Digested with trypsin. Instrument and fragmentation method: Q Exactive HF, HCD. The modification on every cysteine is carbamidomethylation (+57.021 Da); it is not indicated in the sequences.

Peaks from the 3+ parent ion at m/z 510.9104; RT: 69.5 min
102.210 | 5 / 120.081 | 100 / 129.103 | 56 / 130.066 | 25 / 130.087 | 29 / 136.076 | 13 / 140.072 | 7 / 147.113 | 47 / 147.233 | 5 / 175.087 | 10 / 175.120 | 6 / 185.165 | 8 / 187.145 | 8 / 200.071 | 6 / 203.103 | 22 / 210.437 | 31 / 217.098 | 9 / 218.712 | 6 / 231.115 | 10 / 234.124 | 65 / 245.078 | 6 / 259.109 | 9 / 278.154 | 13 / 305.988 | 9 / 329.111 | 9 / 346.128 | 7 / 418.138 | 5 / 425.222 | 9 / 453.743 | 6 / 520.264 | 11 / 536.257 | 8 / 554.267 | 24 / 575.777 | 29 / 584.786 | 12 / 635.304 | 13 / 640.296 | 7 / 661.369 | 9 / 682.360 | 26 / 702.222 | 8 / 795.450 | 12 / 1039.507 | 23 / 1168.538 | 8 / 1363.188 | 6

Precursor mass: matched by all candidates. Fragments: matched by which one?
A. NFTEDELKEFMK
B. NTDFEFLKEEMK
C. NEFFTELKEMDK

NFTEDELKEFMK, labeled A. b and y ions matched: 11 for A, 2 for B and 2 for C.

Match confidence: very strong, 99%
Peak assignments: 120.081 (immonium F) | 129.103 (y1-H2O+) | 130.087 (y1-NH3+) | 147.113 (y1+) | 234.124 (a2+) | 245.078 (internal ED) | 278.154 (y2+) | 346.128 (internal TED) | 425.222 (y3+) | 453.743 (y7-H2O++) | 520.264 (y8++) | 536.257 (y4-H2O+) | 554.267 (y4+) | 575.777 (y9-H2O++) | 584.786 (y9++) | 635.304 (y10++) | 682.360 (y5+) | 795.450 (y6+) | 1039.507 (y8+) | 1168.538 (y9+)